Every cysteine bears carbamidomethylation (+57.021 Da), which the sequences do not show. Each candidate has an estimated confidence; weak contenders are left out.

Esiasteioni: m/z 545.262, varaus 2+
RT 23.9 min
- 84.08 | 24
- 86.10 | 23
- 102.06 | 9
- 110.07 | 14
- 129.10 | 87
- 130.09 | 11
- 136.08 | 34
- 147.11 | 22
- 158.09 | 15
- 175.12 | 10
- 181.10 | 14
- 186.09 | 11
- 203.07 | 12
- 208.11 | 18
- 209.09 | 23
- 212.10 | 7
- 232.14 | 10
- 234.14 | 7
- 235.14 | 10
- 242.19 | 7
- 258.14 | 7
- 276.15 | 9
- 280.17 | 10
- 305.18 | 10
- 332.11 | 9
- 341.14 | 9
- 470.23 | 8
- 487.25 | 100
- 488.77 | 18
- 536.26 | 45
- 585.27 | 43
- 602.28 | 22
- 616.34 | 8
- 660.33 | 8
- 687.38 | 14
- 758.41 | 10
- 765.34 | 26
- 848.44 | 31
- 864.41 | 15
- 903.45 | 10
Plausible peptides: {"QPVYDPNEK": "almost certain"}
Monoisotopic mass: 1088.5138 Da; Explained intensity: 67%; Backbone bonds with an ion: 6 of 8; Observed mass: 1088.509 Da; Stretches of unproven order: Q1-P2, P6-N7
Marked peaks:
- 84.08 | 24 immonium K-17
- 86.10 | 23 unassigned
- 102.06 | 9 immonium E
- 110.07 | 14 unassigned
- 129.10 | 87 y1-18
- 130.09 | 11 y1-17
- 136.08 | 34 immonium Y
- 147.11 | 22 y1
- 158.09 | 15 unassigned
- 175.12 | 10 unassigned
- 181.10 | 14 unassigned
- 186.09 | 11 unassigned
- 203.07 | 12 unassigned
- 208.11 | 18 b2-18
- 209.09 | 23 b2-17
- 212.10 | 7 internal-PN
- 232.14 | 10 unassigned
- 234.14 | 7 unassigned
- 235.14 | 10 unassigned
- 242.19 | 7 unassigned
- 258.14 | 7 y2-18
- 276.15 | 9 y2
- 280.17 | 10 unassigned
- 305.18 | 10 unassigned
- 332.11 | 9 unassigned
- 341.14 | 9 internal-PNE
- 470.23 | 8 y4-17
- 487.25 | 100 y4
- 488.77 | 18 unassigned
- 536.26 | 45 parent-18^2
- 585.27 | 43 b5-18
- 602.28 | 22 y5
- 616.34 | 8 unassigned
- 660.33 | 8 unassigned
- 687.38 | 14 unassigned
- 758.41 | 10 unassigned
- 765.34 | 26 y6
- 848.44 | 31 unassigned
- 864.41 | 15 y7
- 903.45 | 10 unassigned

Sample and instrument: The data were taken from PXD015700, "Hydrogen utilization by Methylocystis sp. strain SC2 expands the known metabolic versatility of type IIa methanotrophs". The sample was taken from Methylocystis hydrogenophila. The sample: strain: SC2; material: cells. Digest: trypsin. The experiment used Q Exactive as its mass spectrometer.